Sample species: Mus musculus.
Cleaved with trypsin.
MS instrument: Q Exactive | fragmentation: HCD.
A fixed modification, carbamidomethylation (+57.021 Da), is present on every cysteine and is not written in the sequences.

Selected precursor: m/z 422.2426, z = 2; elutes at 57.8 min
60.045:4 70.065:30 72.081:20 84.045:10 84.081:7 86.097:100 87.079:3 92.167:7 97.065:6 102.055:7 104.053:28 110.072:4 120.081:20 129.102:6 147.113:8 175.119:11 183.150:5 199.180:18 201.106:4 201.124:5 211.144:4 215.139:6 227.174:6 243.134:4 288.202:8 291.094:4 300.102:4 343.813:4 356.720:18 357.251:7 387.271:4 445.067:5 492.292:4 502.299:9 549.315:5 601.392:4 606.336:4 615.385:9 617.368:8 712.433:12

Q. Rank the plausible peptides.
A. MPLDVLR
Estimated probability: 0.99

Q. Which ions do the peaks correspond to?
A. 175.119 is y(1), 288.202 is y(2), 387.271 is y(3), 502.299 is y(4), 615.385 is y(5), 712.433 is y(6), 356.720 is y(6)^2+, 201.106 is a(2), 183.150 is int. PL-CO, 211.144 is int. PL, 70.065 is imm. P, 72.081 is imm. V, 86.097 is imm. L/I, 104.053 is imm. M

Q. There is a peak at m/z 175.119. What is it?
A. Peak at m/z 175.119, assigned y(1): the last residue (R), charge 1+.

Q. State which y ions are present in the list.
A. y1, y2, y3, y4, y5 and y6.